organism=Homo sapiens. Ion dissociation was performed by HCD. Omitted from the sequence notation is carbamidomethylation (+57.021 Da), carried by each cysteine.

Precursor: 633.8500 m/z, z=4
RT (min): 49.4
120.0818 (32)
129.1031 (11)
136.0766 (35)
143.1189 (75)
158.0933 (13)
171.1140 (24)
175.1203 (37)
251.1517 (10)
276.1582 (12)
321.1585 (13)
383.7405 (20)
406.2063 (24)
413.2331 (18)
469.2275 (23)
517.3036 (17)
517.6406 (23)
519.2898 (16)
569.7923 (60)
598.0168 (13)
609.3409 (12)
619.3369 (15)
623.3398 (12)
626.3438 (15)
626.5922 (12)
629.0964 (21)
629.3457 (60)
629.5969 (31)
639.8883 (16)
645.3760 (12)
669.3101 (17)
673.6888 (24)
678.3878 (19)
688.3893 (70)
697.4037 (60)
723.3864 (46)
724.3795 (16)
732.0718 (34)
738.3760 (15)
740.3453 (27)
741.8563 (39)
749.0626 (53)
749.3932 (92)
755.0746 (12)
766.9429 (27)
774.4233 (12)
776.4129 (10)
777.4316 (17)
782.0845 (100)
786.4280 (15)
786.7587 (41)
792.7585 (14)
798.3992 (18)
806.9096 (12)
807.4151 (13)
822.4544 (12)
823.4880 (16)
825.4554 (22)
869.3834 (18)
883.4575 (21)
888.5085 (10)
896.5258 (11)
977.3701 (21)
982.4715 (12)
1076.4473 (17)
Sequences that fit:
1) DIIIVGRGIISAADRLEAAEMYR (confidence 90%)
Modified residues: none | Elemental formula: C110H186N32O34S | Calculated monoisotopic mass: 2531.3530 Da | Mass error: +7.1 ppm | From protein: Uridine 5'-monophosphate synthase (UMPS, P11172) | Protein positions: 445-467 | Stretches of unproven order: D1-R7, G8-I9, S11-D14, A19-E20, M21-Y22
Labelled peaks:
136.0766 → imm Y
158.0933 → y1-NH3
175.1203 → y1
321.1585 → y2-NH3
469.2275 → y3
517.6406 → b15+++
569.7923 → y9++
629.3457 → p-H2O++++
629.5969 → p-NH3++++
669.3101 → y5
740.3453 → y6
741.8563 → y13++
766.9429 → b15-H2O++
786.7587 → b22+++
798.3992 → y14++
823.4880 → b16-H2O++
869.3834 → y7
883.4575 → y16++
888.5085 → b17-NH3++
982.4715 → y8